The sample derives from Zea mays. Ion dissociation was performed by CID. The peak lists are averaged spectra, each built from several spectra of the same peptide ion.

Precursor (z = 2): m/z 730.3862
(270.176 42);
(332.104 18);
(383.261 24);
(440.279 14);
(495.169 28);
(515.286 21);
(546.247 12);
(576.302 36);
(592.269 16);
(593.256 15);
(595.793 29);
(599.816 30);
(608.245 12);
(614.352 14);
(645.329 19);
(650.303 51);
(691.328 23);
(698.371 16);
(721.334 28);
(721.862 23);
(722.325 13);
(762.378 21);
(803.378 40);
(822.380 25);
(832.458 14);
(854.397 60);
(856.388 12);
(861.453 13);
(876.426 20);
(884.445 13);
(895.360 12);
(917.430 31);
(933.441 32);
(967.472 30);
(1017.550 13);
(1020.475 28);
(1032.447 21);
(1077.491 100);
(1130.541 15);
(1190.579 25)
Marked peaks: 576.302 y6; 762.378 y7 +W; 876.426 y8 +N; 933.441 y9 +G; 1020.475 y10 +S; 1077.491 y11 +G; 1190.579 y12 +I; 595.793 y12 2+; 645.329 y13 2+ +V; 270.176 b3 +VAV; 383.261 b4 +I; 440.279 b5 +G; 698.371 b8 +SGN; 884.445 b9 +W; 721.862 precursor-NH3 2+
Best hit: VAVIGSGNWGSVASR
Estimated confidence: 99%
Modifications: none
Formula: C63H102N20O20
Monoisotopic mass: 1458.7579 Da
Bond coverage: 8 of 14